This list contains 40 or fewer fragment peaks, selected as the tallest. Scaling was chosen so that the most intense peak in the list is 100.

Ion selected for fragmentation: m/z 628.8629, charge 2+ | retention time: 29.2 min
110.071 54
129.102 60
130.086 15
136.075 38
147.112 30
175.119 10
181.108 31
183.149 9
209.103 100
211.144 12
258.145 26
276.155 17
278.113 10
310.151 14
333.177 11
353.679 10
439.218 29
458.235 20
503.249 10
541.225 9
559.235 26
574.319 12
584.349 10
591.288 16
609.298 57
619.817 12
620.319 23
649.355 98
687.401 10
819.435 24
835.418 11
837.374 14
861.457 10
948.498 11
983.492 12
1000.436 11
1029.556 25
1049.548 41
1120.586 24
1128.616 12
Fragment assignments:
mz,ion
147.112,y1 +K
276.155,y2 +E
333.177,y3 +G
574.319,y5 +LQ
687.401,y6 +L
1029.556,y9 +DNL
1128.616,y10 +V
129.102,y1-18
130.086,y1-17
258.145,y2-18
211.144,b2-17
Leading candidate: KVDNLLLQGEK, probability 99%
Modified residues: none | Chemical formula: C55H97N15O18 | Explained intensity: 24% | Cleavages seen: 7 of 10 | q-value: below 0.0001 | Order not shown by the fragments: D3-L5, L7-Q8
Probable second peptide in the scan: HATLADPLYEK [z=2] - b2 209.103, b3 310.151, y3 439.218, b6 609.298, y5 649.355, b8 819.435, y7 835.418, y8 948.498, y9 1049.548, y10 1120.586

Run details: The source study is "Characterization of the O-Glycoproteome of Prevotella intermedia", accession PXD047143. Sampled organism(s): Prevotella intermedia ATCC 25611 = DSM 20706. The sample: strain: ATCC 25611. The peptides come from proteins digested with trypsin. Mass spectrometer: Orbitrap Fusion Lumos.